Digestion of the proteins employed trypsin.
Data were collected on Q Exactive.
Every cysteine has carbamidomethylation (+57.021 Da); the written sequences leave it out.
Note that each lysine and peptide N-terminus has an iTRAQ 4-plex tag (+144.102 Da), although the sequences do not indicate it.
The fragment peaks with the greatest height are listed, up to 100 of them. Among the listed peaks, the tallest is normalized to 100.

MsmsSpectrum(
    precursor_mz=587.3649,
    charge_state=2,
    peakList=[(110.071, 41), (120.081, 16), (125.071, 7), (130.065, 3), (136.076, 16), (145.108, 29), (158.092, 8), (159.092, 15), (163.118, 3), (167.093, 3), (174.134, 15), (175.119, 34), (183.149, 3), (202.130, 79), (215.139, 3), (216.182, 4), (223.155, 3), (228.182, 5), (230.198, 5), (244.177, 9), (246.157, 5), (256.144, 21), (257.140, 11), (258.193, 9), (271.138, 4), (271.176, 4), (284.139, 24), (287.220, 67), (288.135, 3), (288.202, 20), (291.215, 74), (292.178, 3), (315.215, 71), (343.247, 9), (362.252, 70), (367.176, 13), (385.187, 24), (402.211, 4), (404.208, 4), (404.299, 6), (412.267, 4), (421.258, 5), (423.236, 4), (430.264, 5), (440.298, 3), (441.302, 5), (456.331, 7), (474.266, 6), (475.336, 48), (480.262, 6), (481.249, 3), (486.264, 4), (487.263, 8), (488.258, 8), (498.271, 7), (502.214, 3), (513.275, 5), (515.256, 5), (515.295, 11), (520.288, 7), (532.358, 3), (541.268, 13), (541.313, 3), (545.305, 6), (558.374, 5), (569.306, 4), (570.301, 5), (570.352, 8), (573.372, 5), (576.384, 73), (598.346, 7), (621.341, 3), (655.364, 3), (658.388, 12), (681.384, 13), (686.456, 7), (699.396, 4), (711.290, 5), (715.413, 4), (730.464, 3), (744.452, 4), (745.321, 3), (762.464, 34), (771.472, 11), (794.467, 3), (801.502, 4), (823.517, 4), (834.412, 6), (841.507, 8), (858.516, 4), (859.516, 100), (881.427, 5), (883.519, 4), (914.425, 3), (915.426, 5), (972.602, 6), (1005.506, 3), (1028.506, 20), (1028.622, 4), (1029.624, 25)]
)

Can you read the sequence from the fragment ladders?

Precursor at m/z 587.3649 and 2+, hence neutral mass 1172.715 Da.

y series | from C-terminus | start H2O + H+ (19.018):
y1 291.215: +272.197 = K(+144.10)
y2 362.252: +71.037 = A
y3 475.336: +113.084 = L/I
y4 576.384: +101.048 = T
y5 762.464: +186.080 = W
y6 859.516: +97.052 = P
y7 972.602: +113.086 = L/I
The last y ion falls 201.12 short of MH+, which corresponds to G with the terminal +144.10

For the b series, read from the N-terminus and start from a proton (1.007):
b1 202.130: +201.123 = G with the terminal +144.10
b2 315.215: +113.085 = L/I
b3 412.267: +97.052 = P
b4 598.346: +186.079 = W
b5 699.396: +101.050 = T
b7 883.519: +184.123 = perhaps A + L/I (order unknown)
Delta (MH+ - H2O - last b): 272.19 = K(+144.10)

The peptide GLPWTLAK is the match, with a theoretical mass of 1172.716 Da. Note that the steps do not separate L from I.

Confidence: 99%
Explained peaks: 145.108 intact tag, 159.092 W immonium, 174.134 a1, 202.130 b1, 215.139 internal-TL, 256.144 internal-PW-CO, 284.139 internal-PW, 287.220 a2, 288.135 internal-WT, 291.215 y1, 315.215 b2, 362.252 y2, 367.176 internal-PWT-H2O, 385.187 internal-PWT, 412.267 b3, 421.258 y6-H2O^2+, 430.264 y6^2+, 475.336 y3, 498.271 internal-LPWT, 558.374 y4-H2O, 569.306 internal-PWTLA, 570.352 a4, 576.384 y4, 598.346 b4, 681.384 b5-H2O, 699.396 b5, 744.452 y5-H2O, 762.464 y5, 794.467 b6-H2O, 841.507 y6-H2O, 859.516 y6, 883.519 b7, 972.602 y7